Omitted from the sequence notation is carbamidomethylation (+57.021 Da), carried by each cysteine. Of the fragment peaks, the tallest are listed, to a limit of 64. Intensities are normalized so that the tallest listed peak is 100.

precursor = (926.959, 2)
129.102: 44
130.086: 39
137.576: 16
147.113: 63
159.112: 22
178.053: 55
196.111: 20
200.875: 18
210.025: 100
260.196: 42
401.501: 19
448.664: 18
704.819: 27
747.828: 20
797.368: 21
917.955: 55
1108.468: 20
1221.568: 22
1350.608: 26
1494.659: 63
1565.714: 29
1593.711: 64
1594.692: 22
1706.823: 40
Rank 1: EGNDLYREMIESGVIK, 90%
Modified residues: none
Calculated mass: 1851.9037 Da
Share of listed intensity explained: 60%
Cleavages seen: 6 of 15
Neutral mass: 1851.903 Da
Annotated peaks:
- y1-18, 129.102
- y1-17, 130.086
- y1, 147.113
- y2, 260.196
- b13^2, 747.828
- b14^2, 797.368
- parent-18^2, 917.955
- b9, 1108.468
- b10, 1221.568
- b11, 1350.608
- b13, 1494.659
- b14, 1593.711
- b15, 1706.823

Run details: The sample was prepared from Arabidopsis thaliana. Experimental condition: material: flowers, immunoprecipitated. Protein digestion was performed with trypsin. Spectrometer: Q Exactive.